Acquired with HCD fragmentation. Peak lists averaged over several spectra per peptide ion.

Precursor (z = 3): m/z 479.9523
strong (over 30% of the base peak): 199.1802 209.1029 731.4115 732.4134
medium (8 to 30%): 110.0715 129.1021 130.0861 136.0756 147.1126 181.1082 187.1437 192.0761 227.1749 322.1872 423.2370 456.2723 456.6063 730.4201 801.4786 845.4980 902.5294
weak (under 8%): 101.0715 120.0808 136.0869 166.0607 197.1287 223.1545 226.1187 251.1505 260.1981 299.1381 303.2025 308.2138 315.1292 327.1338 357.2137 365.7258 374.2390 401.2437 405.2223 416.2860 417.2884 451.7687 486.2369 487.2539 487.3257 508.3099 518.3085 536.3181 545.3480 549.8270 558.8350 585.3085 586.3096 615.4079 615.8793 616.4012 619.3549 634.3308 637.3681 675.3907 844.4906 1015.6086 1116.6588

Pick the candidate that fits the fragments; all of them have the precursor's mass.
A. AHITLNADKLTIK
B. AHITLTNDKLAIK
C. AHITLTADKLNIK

AHITLTADKLNIK, candidate C.

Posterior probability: 99%
Matched peaks:
147.11  y1
260.20  y2
374.24  y3
487.33  y4
308.21  y5(2+)
365.73  y6(2+)
801.48  y7
401.24  y7(2+)
902.53  y8
451.77  y8(2+)
1015.61  y9
508.31  y9(2+)
1116.66  y10
558.84  y10(2+)
456.27  y12(3+)
209.10  b2
322.19  b3
423.24  b4
536.32  b5
637.37  b6
129.10  y1-H2O
130.09  y1-NH3
357.21  y3-NH3
549.83  y10-H2O(2+)
675.39  y12-NH3(2+)
405.22  b4-H2O
518.31  b5-H2O
619.35  b6-H2O
181.11  a2
110.07  H immonium
456.61  y12(3+) isotope